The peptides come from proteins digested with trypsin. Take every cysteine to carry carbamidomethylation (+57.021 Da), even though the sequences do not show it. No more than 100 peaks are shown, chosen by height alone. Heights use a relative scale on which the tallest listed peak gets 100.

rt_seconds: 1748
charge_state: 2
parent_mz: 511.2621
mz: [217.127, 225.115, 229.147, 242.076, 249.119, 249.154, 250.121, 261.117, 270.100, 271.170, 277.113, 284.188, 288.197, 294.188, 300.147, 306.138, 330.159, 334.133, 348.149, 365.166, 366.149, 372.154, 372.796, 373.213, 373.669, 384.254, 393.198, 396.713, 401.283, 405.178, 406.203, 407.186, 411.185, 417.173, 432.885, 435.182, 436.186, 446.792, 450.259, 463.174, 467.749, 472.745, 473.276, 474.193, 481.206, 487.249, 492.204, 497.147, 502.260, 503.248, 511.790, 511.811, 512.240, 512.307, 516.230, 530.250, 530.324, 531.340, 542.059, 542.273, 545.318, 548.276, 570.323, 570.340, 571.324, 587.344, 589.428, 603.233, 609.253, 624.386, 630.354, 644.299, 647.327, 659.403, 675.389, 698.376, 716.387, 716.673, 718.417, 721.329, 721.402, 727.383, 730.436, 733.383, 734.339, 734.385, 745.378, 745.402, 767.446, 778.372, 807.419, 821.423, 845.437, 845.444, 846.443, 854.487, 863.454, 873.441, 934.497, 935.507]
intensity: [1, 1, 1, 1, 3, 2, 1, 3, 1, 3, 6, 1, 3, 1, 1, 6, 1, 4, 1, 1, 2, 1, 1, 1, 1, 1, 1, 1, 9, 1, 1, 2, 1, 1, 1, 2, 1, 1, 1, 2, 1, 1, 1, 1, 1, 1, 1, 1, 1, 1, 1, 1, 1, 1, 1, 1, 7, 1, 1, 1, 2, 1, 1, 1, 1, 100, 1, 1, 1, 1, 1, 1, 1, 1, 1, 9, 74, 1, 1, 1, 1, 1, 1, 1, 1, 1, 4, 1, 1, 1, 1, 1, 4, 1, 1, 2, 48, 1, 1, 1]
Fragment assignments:
401.283: y3 +LIR
530.324: y4 +E
587.344: y5 +G
348.149: b3 +YSP
435.182: b4 +S
492.204: b5 +G
734.339: b7 +EL
384.254: y3-NH3
570.323: y5-NH3
417.173: b4-H2O
474.193: b5-H2O
603.233: b6-H2O
502.260: parent-H2O²⁺
436.186: b4 M+1
Peptide: YSPSGELIR (0.70)
Neutral mass: 1020.510 Da